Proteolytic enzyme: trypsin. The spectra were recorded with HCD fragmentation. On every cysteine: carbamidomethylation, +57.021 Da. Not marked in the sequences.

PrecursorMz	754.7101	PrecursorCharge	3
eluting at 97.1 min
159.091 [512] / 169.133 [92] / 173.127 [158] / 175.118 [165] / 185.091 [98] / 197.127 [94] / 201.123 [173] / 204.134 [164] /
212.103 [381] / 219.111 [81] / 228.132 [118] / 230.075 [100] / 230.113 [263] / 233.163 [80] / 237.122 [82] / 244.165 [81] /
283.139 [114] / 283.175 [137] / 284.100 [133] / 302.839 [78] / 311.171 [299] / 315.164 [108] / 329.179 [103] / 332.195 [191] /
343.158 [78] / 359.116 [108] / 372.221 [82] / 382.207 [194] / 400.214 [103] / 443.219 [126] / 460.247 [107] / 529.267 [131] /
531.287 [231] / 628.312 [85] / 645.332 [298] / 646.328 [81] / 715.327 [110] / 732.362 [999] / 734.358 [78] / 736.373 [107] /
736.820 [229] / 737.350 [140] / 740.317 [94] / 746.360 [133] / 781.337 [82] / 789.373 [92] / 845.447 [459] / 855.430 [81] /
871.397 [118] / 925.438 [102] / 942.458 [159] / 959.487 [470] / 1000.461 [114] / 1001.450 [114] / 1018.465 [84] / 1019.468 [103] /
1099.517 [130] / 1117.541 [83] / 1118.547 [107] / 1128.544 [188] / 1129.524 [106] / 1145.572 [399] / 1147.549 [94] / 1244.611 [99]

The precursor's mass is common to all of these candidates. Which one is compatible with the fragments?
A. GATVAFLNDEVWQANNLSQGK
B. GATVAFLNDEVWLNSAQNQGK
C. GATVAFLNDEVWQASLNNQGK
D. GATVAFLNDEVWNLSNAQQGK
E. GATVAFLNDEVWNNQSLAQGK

Chosen: D (GATVAFLNDEVWNLSNAQQGK). How many b and y ions match? 9 for A, 11 for B, 9 for C, 14 for D and 10 for E.

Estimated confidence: 99%
Fragment assignments:
159.091: imm. W
173.127: int. TV-CO
201.123: int. TV
204.134: y2
212.103: b3-H2O
219.111: int. AF
228.132: int. LN
230.075: int. ND
230.113: b3
311.171: b4-H2O
315.164: y3-NH3
329.179: b4
332.195: y3
343.158: int. LND
359.116: int. NDE
372.221: a5
382.207: b5-H2O
400.214: b5
443.219: y4-NH3
460.247: y4
529.267: b6-H2O
531.287: y5
628.312: y6-NH3
645.332: y6
715.327: y7-NH3
732.362: y7
845.447: y8
942.458: y9-NH3
959.487: y9
1000.461: b10-H2O
1001.450: b10-NH3
1018.465: b10
1019.468: b10 M+1
1117.541: b11
1118.547: b11 M+1
1128.544: y10-NH3
1145.572: y10